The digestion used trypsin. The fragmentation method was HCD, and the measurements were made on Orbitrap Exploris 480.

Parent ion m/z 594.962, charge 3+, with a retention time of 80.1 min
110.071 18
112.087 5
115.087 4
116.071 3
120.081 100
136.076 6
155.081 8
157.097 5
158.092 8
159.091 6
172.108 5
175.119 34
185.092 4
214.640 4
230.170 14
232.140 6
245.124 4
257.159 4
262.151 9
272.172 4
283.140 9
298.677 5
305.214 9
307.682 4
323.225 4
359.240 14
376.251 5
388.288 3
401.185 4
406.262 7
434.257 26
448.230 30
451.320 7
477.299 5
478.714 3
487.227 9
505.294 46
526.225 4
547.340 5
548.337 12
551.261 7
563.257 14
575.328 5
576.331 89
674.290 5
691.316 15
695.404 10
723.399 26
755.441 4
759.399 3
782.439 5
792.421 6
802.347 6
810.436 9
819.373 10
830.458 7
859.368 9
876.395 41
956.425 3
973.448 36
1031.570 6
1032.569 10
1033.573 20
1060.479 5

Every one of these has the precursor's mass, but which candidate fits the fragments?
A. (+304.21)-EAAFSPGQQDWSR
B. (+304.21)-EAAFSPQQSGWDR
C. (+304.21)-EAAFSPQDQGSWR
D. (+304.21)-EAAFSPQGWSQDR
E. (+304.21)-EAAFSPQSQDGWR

Candidate A.

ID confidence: secure
Peaks accounted for:
* 112.087 = Imm-R-NH3
* 120.081 = Imm-F
* 155.081 = internal PG
* 157.097 = internal SP-CO
* 158.092 = y1-NH3
* 159.091 = Imm-W
* 175.119 = y1
* 185.092 = internal SP
* 245.124 = y2-NH3
* 262.151 = y2
* 283.140 = internal PGQ
* 305.214 = tag ion
* 401.185 = y6-H2O^2
* 406.262 = a1
* 434.257 = b1
* 448.230 = y3
* 477.299 = a2
* 478.714 = y8-NH3^2
* 487.227 = y8^2
* 505.294 = b2
* 526.225 = internal PGQQD
* 548.337 = a3
* 563.257 = y4
* 576.331 = b3
* 674.290 = y5-NH3
* 691.316 = y5
* 695.404 = a4
* 723.399 = b4
* 782.439 = a5
* 792.421 = b5-H2O
* 802.347 = y6-NH3
* 810.436 = b5
* 819.373 = y6
* 859.368 = y7-NH3
* 876.395 = y7
* 956.425 = y8-NH3
* 973.448 = y8
* 1060.479 = y9